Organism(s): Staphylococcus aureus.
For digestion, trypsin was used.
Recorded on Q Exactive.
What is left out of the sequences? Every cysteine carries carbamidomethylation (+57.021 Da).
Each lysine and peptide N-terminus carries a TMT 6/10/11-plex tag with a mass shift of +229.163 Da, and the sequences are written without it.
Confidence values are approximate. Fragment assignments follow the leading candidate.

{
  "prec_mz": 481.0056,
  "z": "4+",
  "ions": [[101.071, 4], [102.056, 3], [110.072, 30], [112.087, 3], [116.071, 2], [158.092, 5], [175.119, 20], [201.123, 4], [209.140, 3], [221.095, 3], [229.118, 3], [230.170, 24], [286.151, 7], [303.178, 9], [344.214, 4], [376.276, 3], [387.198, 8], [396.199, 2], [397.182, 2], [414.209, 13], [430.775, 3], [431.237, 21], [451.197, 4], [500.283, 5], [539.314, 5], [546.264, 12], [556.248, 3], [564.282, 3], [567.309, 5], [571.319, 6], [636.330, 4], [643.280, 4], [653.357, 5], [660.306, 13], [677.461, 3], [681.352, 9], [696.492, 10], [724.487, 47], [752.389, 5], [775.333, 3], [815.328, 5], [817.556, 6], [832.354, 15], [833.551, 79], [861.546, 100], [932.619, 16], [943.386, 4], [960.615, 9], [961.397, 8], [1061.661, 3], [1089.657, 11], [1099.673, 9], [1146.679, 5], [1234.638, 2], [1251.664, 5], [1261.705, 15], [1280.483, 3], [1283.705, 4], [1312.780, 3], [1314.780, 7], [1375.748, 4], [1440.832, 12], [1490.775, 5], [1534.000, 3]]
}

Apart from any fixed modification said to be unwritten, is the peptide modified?
No, nothing to report.

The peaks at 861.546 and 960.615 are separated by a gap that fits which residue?
Gap of 99.069 observed, consistent with residue mass 99.068 for valine (V).

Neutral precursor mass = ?
The calculation (m/z − 1.00728) × 4 returns 1919.993 Da.

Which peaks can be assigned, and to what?
m/z 175.119: y1 +R
m/z 303.178: y2 +Q
m/z 431.237: y3 +Q
m/z 546.264: y4 +D
m/z 660.306: y5 +N
m/z 775.333: y6 +D
m/z 832.354: y7 +G
m/z 961.397: y8 +E
m/z 724.487: b2 +HK
m/z 861.546: b3 +H
m/z 960.615: b4 +V
m/z 1089.657: b5 +E
m/z 1146.679: b6 +G
m/z 1261.705: b7 +D
m/z 1375.748: b8 +N
m/z 1490.775: b9 +D
m/z 158.092: y1-NH3
m/z 286.151: y2-NH3
m/z 414.209: y3-NH3
m/z 643.280: y5-NH3
m/z 815.328: y7-NH3
m/z 943.386: y8-H2O
m/z 696.492: a2
m/z 833.551: a3
m/z 932.619: a4
m/z 1061.661: a5
m/z 201.123: int(VE-CO)
m/z 229.118: int(VE)
m/z 101.071: imm(Q)
m/z 102.056: imm(E)
m/z 110.072: imm(H)
m/z 112.087: imm(R-NH3)
m/z 230.170: tag ion

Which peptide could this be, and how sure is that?
HKHVEGDNDQQR
Posterior probability: 0.99

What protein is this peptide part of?
Undecaprenyl-diphosphatase (uppP, A0A068A7R6), residues 81 to 92.

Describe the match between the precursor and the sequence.
Error in ppm: -1.8 (calculated m/z 481.0065).